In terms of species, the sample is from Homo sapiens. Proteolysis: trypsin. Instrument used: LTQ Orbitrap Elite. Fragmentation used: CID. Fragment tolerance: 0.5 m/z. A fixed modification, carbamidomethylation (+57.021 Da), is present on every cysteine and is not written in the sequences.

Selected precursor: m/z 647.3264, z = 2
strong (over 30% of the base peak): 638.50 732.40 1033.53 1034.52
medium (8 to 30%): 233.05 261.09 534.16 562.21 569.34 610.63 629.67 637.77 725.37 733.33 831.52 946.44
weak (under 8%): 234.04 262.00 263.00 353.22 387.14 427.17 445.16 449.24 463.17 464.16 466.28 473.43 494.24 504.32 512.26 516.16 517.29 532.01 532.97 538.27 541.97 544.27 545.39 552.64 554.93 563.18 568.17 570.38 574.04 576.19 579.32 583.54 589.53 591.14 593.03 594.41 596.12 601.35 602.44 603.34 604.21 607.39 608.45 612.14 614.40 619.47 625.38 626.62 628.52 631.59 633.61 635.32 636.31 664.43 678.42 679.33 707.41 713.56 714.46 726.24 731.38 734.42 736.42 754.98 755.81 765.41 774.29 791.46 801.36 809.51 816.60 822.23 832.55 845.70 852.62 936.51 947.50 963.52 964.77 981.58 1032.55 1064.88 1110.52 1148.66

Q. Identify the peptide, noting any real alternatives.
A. FLSDVYPDGFK[Label:13C(6)]
Match probability: 99%

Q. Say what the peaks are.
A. y5+ (569.34) | y6+ (732.40) | y7+ (831.52) | y8+ (946.44) | y9+ (1033.53) | b2+ (261.09) | b4+ (463.17) | b5+ (562.21) | b6+ (725.37) | b4-H2O+ (445.16) | b5-H2O+ (544.27) | b6-H2O+ (707.41) | a2+ (233.05) | precursor-H2O++ (638.50) | b5+ iso1 (563.18) | y5+ iso1 (570.38) | b6+ iso1 (726.24) | y6+ iso1 (733.33) | y8+ iso1 (947.50) | y9+ iso1 (1034.52)

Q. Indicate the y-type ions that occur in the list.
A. y5, y6, y7, y8 and y9.

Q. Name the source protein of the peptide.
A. Propionyl-CoA carboxylase alpha chain, mitochondrial (PCCA, P05165), residues 503 to 513.

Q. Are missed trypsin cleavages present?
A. Missed sites: 0.

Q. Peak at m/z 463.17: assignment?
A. The peak at m/z 463.17 is b4+: the first 4 residues (FLSD), charge 1+.